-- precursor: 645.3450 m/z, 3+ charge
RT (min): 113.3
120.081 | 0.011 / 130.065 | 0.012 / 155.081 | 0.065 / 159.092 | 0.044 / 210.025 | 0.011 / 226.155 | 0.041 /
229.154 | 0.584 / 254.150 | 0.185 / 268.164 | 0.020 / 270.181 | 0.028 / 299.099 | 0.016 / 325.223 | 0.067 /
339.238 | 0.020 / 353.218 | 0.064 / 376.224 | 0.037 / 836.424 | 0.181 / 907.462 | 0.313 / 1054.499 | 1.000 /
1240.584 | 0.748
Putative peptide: ALEQGHTVAM[+15.9949]WIPGVVPL - 85%
Modified residues: oxidation on M10
Elemental formula: C89H140N22O24S
Monoisotopic mass: 1933.0132 Da
Precursor mass error: +0.0 ppm
Backbone bonds with an ion: 5 of 17
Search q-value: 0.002
Species: Homo sapiens
Residues the ladder does not order: A1-V8, I12-V16, P17-L18
Fragment ions: PG internal = 155.081; W immonium = 159.092; y2 = 229.154; PGV internal = 254.150; IPG internal = 268.164; PGVV internal = 353.218; b8 = 836.424; b9 = 907.462; b10 = 1054.499; b11 = 1240.584

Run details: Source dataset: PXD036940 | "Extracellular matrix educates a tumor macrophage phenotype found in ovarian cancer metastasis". The sample derives from Homo sapiens. Sample conditions: clinical group: ovarian cancer metastasis; extract: ECM enrichment, urea solubilization, trypsin digest. Digestion: trypsin. The spectra were recorded on Q Exactive.